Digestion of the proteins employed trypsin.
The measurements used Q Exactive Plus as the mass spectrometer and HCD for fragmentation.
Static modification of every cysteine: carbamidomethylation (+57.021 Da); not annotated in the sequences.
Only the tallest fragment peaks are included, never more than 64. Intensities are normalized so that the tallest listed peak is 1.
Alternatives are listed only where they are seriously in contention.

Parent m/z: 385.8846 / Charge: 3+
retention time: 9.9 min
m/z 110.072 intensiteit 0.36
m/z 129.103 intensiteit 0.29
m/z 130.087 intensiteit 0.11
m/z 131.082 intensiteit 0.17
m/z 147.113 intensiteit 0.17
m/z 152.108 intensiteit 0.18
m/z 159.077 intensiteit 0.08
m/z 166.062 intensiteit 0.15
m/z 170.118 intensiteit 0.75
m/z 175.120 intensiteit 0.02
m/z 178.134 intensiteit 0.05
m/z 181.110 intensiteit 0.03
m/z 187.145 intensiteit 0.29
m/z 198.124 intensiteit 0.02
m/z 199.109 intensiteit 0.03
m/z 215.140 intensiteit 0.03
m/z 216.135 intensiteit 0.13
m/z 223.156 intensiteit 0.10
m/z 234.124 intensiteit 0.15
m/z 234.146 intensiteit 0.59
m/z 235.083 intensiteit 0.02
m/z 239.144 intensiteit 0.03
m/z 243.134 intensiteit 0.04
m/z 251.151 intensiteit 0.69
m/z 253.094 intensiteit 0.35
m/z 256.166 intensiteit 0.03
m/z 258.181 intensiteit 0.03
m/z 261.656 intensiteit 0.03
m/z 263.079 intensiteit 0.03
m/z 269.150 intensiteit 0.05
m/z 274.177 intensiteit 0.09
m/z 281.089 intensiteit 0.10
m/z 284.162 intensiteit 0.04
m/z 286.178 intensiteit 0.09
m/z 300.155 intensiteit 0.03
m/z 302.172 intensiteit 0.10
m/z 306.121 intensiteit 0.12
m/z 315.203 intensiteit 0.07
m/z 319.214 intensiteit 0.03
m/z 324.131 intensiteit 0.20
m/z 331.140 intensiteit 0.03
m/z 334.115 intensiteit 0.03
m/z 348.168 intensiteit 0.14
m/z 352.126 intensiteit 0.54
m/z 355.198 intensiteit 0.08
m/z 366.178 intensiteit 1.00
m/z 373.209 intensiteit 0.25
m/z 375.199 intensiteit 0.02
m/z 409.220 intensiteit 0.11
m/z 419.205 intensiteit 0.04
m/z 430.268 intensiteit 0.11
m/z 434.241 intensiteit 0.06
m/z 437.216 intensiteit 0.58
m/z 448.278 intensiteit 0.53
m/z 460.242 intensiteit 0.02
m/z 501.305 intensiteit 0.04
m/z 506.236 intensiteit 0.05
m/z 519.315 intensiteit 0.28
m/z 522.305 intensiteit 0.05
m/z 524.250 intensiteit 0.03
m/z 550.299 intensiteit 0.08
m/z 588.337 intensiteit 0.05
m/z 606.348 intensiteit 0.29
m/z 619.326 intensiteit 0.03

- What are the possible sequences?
  LHDALSAK[hydroxyisobutyryl]SK
Confidence in the match: 90%
Could also be: -

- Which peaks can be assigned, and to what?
  imm. H 110.072, y1-H2O 129.103, y1-NH3 130.087, int(SA-CO) 131.082, y1 147.113, int(SA) 159.077, y2-H2O 216.135, a2 223.156, y2 234.146, b2 251.151, int(HD) 253.094, int(AK[hydroxyisobutyryl]-CO) 258.181, int(K[hydroxyisobutyryl]S-CO) 274.177, int(K[hydroxyisobutyryl]S-H2O) 284.162, int(AK[hydroxyisobutyryl]) 286.178, int(DAL) 300.155, int(K[hydroxyisobutyryl]S) 302.172, int(HDA) 324.131, b3-H2O 348.168, int(SAK[hydroxyisobutyryl]-H2O) 355.198, b3 366.178, int(SAK[hydroxyisobutyryl]) 373.209, a4 409.220, b4-H2O 419.205, y3-H2O 430.268, b4 437.216, y3 448.278, int(SAK[hydroxyisobutyryl]S) 460.242, y4-H2O 501.305, y4 519.315, a5 522.305, b5 550.299, y5-H2O 588.337, y5 606.348, b6-H2O 619.326

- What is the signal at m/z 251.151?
  The peak at m/z 251.151 comes from b2, that is, the first 2 residues (LH), charge 1+.

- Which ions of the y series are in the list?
  y1, y2, y3, y4 and y5.

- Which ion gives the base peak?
  What appears at m/z 366.178 is b3, namely the first 3 residues (LHD), charge 1+.